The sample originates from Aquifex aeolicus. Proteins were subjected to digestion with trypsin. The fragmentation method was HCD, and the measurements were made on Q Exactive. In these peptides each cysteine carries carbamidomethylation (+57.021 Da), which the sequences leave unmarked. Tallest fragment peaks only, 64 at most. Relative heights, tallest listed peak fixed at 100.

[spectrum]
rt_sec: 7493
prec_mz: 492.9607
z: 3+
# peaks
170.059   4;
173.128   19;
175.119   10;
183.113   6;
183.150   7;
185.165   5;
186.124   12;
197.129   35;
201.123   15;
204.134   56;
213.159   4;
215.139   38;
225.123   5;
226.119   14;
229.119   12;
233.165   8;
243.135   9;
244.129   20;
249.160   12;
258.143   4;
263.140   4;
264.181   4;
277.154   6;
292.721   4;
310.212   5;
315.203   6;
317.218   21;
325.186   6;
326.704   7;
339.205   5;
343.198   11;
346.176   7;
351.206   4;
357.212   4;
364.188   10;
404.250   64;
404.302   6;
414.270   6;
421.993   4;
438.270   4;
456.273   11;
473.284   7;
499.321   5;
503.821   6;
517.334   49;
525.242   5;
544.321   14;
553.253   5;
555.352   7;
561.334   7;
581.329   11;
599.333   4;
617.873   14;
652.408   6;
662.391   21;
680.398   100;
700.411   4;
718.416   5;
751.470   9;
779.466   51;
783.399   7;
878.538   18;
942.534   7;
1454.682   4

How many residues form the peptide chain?
13 residues long.

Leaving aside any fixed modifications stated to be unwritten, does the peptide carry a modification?
No reportable modification.

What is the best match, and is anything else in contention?
  ELIDKVVYLSIGK (prob. 99%)

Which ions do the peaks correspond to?
204.134 (y2), 317.218 (y3), 404.250 (y4), 517.334 (y5), 680.398 (y6), 779.466 (y7), 878.538 (y8), 503.821 (y9(2+)), 561.334 (y10(2+)), 617.873 (y11(2+)), 243.135 (b2), 599.333 (b5), 186.124 (y2-H2O), 499.321 (y5-H2O), 662.391 (y6-H2O), 225.123 (b2-H2O), 581.329 (b5-H2O), 942.534 (b8-H2O), 215.139 (a2), 173.128 (internal LS-CO), 183.113 (internal LS-H2O), 201.123 (internal LS), 229.119 (internal ID), 244.129 (internal DK), 249.160 (internal YL-CO), 258.143 (internal SIG), 263.140 (internal VY), 277.154 (internal YL), 343.198 (internal DKV), 346.176 (internal YLS-H2O), 357.212 (internal IDK), 364.188 (internal YLS)

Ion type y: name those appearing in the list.
y2, y3, y4, y5, y6, y7, y8, y9, y10 and y11.

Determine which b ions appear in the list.
b2 and b5.